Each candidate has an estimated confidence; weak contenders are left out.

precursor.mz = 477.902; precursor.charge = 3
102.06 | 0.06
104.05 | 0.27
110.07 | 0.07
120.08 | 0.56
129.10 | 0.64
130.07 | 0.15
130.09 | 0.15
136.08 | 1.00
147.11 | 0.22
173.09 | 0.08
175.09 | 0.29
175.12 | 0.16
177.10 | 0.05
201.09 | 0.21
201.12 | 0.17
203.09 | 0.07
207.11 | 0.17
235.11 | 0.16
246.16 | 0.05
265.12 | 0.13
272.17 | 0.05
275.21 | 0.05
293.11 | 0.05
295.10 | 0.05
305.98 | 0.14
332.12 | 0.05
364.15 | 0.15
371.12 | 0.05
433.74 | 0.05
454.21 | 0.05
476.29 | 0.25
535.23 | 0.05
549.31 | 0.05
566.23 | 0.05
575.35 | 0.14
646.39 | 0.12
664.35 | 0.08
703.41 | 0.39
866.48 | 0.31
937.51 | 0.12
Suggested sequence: MAEYAYGAVSNKK, probability 0.99
PTMs: none
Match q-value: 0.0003
Protein match: Ferredoxin (CD630_02950, Q18D37)
Position in protein: 256-268
Observed mass: 1430.684 Da
Residues the ladder does not order: M1-A2, S10-N11
Fragment matches: y1+ +K (147.11), y2+ +K (275.21), y4+ +SN (476.29), y5+ +V (575.35), y6+ +A (646.39), y7+ +G (703.41), y8+ +Y (866.48), y8++ (433.74), y9+ +A (937.51), b2+ +MA (203.09), b3+ +E (332.12), b5+ +YA (566.23), y1-H2O+ (129.10), y1-NH3+ (130.09), a2+ (175.09), int. AE-CO (173.09), int. AE (201.09), int. YA-CO (207.11), int. YA (235.11), int. EY-CO (265.12), int. EY (293.11), int. AEY (364.15), Imm-E (102.06), Imm-M (104.05), Imm-Y (136.08)

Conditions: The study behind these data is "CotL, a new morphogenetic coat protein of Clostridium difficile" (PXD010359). organism=Clostridioides difficile 630. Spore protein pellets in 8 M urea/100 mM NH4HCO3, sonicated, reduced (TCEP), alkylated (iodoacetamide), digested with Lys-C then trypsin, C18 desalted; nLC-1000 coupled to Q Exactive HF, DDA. Sample details: strain: 630; material: spores; extract: total spore proteins, urea 8 M. Proteins were proteolysed with trypsin. Instrument: Q Exactive HF; fragmentation: HCD.